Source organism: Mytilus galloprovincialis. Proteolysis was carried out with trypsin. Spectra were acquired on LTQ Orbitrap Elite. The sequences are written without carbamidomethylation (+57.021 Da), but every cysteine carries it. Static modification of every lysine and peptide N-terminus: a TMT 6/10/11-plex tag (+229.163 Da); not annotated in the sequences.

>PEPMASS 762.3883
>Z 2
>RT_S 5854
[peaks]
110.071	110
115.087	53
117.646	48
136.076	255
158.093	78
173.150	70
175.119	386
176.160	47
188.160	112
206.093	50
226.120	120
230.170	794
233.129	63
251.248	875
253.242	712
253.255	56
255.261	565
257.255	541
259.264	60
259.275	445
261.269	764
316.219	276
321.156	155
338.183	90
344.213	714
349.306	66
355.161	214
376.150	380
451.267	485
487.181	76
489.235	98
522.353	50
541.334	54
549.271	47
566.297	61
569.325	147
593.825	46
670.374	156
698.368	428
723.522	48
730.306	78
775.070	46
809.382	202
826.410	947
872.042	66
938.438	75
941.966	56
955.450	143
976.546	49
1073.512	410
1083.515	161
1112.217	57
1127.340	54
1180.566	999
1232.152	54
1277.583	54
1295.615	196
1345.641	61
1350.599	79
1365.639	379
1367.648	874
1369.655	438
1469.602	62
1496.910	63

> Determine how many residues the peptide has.
Number of residues: 10.

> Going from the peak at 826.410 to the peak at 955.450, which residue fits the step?
Between the peaks lies a gap of 129.040, matching glutamate (E), for which the residue mass is 129.043.

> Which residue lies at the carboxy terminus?
Arginine (R).

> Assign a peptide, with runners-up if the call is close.
#1 NPQEPYDIYR, 0.99

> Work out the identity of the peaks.
imm Y = 136.076 | y1-NH3 = 158.093 | y1 = 175.119 | tag ion = 230.170 | a1 = 316.219 | y2-NH3 = 321.156 | y2 = 338.183 | b1 = 344.213 | internal PQE = 355.161 | internal PYD = 376.150 | y3 = 451.267 | internal PYDI = 489.235 | a3 = 541.334 | y4-NH3 = 549.271 | y4 = 566.297 | b3 = 569.325 | a4 = 670.374 | b4 = 698.368 | internal PQEPYD = 730.306 | y6-NH3 = 809.382 | y6 = 826.410 | y7 = 955.450 | b7 = 1073.512 | y8 = 1083.515 | y9 = 1180.566

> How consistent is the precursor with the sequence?
+0.1 ppm, based on a calculated m/z of 762.3882.